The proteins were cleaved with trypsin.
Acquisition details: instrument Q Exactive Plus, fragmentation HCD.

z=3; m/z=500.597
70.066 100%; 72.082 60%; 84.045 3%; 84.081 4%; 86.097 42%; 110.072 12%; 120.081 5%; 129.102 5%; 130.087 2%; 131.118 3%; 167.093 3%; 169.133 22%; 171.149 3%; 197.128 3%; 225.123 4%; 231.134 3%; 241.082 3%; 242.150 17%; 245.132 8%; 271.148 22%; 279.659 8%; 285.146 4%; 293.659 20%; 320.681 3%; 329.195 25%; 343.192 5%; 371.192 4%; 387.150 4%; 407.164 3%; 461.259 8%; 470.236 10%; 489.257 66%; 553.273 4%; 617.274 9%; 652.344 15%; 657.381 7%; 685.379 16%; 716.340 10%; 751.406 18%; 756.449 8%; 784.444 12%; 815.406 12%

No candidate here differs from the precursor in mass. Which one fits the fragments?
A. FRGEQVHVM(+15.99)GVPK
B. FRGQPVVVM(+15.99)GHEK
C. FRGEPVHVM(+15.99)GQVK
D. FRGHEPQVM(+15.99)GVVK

B

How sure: almost certain, 99%
Assignments:
  70.066 Imm-P
  489.257 b4+
  72.082 Imm-V
  169.133 internal PV-CO
  293.659 b5++
  751.406 y7-CH4SO+
  685.379 b6+
  652.344 y6-CH4SO+
  784.444 b7+
  110.072 Imm-H
  815.406 y7+
  716.340 y6+
  470.236 y4+
  617.274 y5+
  756.449 a7+
  245.132 b4++
  461.259 a4+
  657.381 a6+
  120.081 Imm-F
  343.192 b6++
  129.102 y1-H2O+
  553.273 y5-CH4SO+
  84.081 Imm-K-NH3
  285.146 b5-NH3++
  84.045 Imm-E-H2O
  197.128 internal PV
  130.087 y1-NH3+